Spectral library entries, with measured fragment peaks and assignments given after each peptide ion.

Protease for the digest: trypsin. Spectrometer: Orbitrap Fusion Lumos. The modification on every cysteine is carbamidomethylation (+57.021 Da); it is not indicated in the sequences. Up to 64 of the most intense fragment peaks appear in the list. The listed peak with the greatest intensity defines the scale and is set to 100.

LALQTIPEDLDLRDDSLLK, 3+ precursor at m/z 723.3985
1984.052: 1.73 = y17 / 1870.960: 3.18 = y16 / 1853.949: 11.25 = y16-NH3 / 1852.962: 1.68 = y16-H2O / 1835.931: 2.28 / 1742.913: 13.27 = y15 /
1641.866: 12.10 = y14 / 1528.782: 100.00 = y13 / 1510.774: 5.60 = y13-H2O / 1431.728: 3.71 = y12 / 1400.690: 1.79 / 1382.677: 7.75 /
1354.686: 3.27 / 1302.684: 5.94 = y11 / 1269.592: 8.78 / 1251.583: 1.91 / 1241.597: 5.96 / 1187.662: 6.40 = y10 /
1156.511: 5.64 / 1074.577: 1.81 = y9 / 1069.480: 4.19 / 959.550: 11.57 = y8 / 954.447: 1.42 / 926.986: 1.18 = y16-H2O++ /
813.439: 1.41 / 700.360: 1.13 / 575.341: 1.54 = y5 / 570.241: 3.87 = internal PEDLD / 527.318: 1.40 = b5 / 509.306: 2.95 = b5-H2O /
460.312: 4.10 = y4 / 438.269: 1.52 / 414.236: 1.29 = internal ALQT / 396.221: 2.38 / 381.249: 1.76 / 343.197: 4.23 = internal LQT /
342.129: 3.04 = internal PED / 325.186: 6.67 = internal LQT-H2O / 315.239: 1.62 / 313.187: 1.88 = internal ALQ / 298.211: 3.22 = b3 / 280.165: 1.35 /
260.197: 4.98 = y2 / 253.191: 1.58 / 242.149: 6.92 = internal LQ / 230.113: 2.49 = internal QT / 227.102: 1.55 = internal PE / 225.123: 1.49 /
215.139: 1.42 = internal TI / 212.102: 3.35 = internal QT-H2O / 199.107: 1.18 = internal PE-CO / 187.144: 5.33 = y3++ / 185.128: 12.05 = b2 / 157.133: 7.63 = a2 /
147.113: 5.60 = y1 / 131.118: 2.84 / 130.086: 2.83 = y1-NH3 / 129.102: 3.09 = y1-H2O / 120.081: 1.06 / 101.071: 1.84 = imm. Q
Conf.: 0.99

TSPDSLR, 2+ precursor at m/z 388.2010
674.345: 4.10 = y6 / 616.318: 1.06 / 606.328: 4.93 / 605.325: 1.58 / 587.314: 81.79 = y5 / 570.289: 3.92 = y5-NH3 /
560.291: 6.69 / 548.316: 1.40 / 543.274: 1.69 / 505.282: 2.36 / 504.275: 1.28 / 496.240: 3.82 /
490.261: 45.19 = y4 / 473.236: 3.05 = y4-NH3 / 472.252: 1.84 = y4-H2O / 457.234: 1.12 / 446.260: 2.17 / 395.192: 1.22 /
391.195: 1.72 / 385.208: 1.44 / 378.140: 2.89 / 375.234: 33.94 = y3 / 374.216: 2.20 / 366.176: 1.48 /
358.208: 1.24 = y3-NH3 / 357.183: 2.94 / 345.213: 6.68 / 333.178: 1.41 / 300.118: 3.38 = internal SPD / 288.202: 1.58 = y2 /
285.155: 1.49 = y5-H2O++ / 271.176: 1.55 = y2-NH3 / 248.159: 1.67 / 225.123: 1.82 / 213.087: 3.90 = internal PD / 201.123: 2.32 = internal SL /
199.107: 1.84 / 197.128: 13.43 / 196.107: 1.63 / 189.087: 11.76 = b2 / 187.144: 11.04 / 185.092: 4.52 = internal SP /
175.119: 17.40 = y1 / 173.128: 8.61 = internal SL-CO / 171.112: 1.60 / 171.076: 1.18 = b2-H2O / 167.081: 1.12 = internal SP-H2O / 161.092: 28.03 = a2 /
159.092: 1.80 / 158.092: 2.92 = y1-NH3 / 157.096: 1.94 = internal SP-CO / 147.112: 2.82 / 145.061: 2.13 / 143.081: 8.36 /
141.102: 1.31 / 136.076: 100.00 / 130.086: 1.23 / 129.102: 6.55 / 120.081: 1.97 / 119.049: 2.48 /
116.071: 10.82 / 115.086: 1.37 / 110.071: 1.72 / 101.071: 1.43
Conf.: 0.99